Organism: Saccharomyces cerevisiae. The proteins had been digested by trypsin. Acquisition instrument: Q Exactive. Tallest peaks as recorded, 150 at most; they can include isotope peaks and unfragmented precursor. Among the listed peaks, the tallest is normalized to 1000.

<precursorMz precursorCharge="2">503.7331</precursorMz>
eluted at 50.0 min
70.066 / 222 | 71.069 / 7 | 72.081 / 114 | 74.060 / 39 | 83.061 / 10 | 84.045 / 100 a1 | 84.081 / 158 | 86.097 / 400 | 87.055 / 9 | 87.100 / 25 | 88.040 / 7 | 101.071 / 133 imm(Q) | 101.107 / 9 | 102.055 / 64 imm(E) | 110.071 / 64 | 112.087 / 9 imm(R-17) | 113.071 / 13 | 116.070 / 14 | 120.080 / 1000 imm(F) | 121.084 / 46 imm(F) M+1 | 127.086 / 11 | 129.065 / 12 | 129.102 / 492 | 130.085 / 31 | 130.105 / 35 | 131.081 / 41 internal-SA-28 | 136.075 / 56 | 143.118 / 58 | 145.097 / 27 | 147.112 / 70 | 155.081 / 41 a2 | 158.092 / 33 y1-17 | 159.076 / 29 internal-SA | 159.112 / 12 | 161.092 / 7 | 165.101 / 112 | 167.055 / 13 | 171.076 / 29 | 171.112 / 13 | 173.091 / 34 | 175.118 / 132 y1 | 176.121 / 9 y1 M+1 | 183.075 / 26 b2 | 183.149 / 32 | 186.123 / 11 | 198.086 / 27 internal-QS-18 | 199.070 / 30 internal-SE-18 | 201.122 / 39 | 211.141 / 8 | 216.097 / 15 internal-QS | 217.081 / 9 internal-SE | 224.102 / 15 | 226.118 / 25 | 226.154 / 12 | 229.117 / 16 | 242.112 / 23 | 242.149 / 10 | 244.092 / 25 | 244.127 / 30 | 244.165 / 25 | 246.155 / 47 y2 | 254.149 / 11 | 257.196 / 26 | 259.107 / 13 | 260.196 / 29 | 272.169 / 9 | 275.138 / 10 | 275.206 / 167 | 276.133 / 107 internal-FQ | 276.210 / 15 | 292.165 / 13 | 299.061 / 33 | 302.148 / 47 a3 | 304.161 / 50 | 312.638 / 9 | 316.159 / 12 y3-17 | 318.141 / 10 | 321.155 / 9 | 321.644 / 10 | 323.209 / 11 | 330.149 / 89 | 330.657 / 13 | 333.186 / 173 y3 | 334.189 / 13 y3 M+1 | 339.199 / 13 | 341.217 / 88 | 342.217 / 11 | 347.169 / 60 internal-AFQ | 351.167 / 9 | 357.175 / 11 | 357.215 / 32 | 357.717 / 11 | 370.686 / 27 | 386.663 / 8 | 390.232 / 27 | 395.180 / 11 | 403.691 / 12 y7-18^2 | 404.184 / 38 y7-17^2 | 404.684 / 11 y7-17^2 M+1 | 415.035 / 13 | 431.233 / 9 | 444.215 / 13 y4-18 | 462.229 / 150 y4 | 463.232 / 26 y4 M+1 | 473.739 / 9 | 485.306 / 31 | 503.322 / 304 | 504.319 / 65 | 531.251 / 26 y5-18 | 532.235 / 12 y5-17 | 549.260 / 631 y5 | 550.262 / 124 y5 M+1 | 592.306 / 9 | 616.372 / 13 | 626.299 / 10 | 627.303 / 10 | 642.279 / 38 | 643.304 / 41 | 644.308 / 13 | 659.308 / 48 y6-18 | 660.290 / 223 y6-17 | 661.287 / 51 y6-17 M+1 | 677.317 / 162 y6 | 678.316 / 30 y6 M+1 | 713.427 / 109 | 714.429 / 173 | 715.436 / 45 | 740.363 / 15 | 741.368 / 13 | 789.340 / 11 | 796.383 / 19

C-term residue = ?
R (arginine).

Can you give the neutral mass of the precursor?
Neutral mass: 1005.452 Da; formula: (m/z − 1.00728) × 2.

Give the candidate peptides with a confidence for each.
  [-17.0265]-QAFQSESAR (secure)

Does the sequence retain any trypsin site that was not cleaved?
It has none.

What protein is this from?
Putative proline--tRNA ligase YHR020W (YHR020W, P38708), residues 76 to 84.

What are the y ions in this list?
y1, y2, y3, y4, y5 and y6.